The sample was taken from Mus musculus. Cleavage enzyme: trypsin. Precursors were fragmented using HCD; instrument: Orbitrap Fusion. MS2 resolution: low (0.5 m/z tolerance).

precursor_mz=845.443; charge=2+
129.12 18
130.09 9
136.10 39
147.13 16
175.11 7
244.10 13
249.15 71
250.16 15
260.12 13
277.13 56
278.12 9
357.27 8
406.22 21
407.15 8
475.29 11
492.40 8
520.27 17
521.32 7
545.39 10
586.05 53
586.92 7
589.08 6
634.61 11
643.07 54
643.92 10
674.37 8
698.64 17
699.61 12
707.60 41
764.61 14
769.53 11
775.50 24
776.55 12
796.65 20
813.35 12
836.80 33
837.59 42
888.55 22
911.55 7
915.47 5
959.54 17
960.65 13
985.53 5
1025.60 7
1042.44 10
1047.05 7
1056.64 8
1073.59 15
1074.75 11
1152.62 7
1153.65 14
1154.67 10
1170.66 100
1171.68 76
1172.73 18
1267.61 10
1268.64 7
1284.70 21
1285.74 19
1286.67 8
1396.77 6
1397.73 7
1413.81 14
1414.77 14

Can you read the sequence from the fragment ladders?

Precursor neutral mass is 1688.871 Da (m/z 845.443, charge state 2+).

The y series is read from the C-terminus and starts from water plus a proton (19.018):
y1 147.13: +128.11 = K/Q
y2 260.12: +112.99 = L/I
y4 545.39: +285.27 = a gap, perhaps E + R, or V + W
y5 674.37: +128.98 = E
y6 775.50: +101.13 = T
y7 888.55: +113.05 = L/I
y8 959.54: +70.99 = A
y9 1073.59: +114.05 = N
y10 1170.66: +97.07 = P
y11 1284.70: +114.04 = N
y12 1413.81: +129.11 = E
Taking the last y ion from MH+ leaves 276.07 = a gap, perhaps E + F, or E + M(+15.99), or L/I + Y

Take a proton (1.007) as the start and read the b series from the N-terminus:
b2 277.13: +276.12 = a gap, perhaps E + F, or E + M(+15.99), or L/I + Y
b3 406.22: +129.09 = E
b4 520.27: +114.05 = N
b ion 915.47: +395.20 = a gap that this step does not resolve

The steps fix {276.12}ENPNALTE{285.27}L(K/Q), where a mass stands for residues that they leave open. L = Leu or Ile.

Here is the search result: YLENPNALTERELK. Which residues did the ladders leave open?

276.12 = YL (calculated 276.147)
285.27 = RE (calculated 285.144)
Its calculated mass is 1688.873 Da, and the precursor gives 1688.871.

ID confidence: secure
Identified fragments: y1-H2O 129.12, y1 147.13, a2 249.15, y2 260.12, b2 277.13, b3 406.22, b3 13C 407.15, a4 492.40, b4 520.27, b4 13C 521.32, y4 545.39, y10++ 586.05, y11++ 643.07, y5 674.37, y12++ 707.60, y6 775.50, y6 13C 776.55, precursor-H2O++ 836.80, y7 888.55, b8 915.47, y8 959.54, y8 13C 960.65, y9-NH3 1056.64, y9 1073.59, y9 13C 1074.75, y10-H2O 1152.62, y10-NH3 1153.65, y10-NH3 13C 1154.67, y10 1170.66, y10 13C 1171.68, y11-NH3 1267.61, y11-NH3 13C 1268.64, y11 1284.70, y11 13C 1285.74, y12-NH3 1396.77, y12 1413.81, y12 13C 1414.77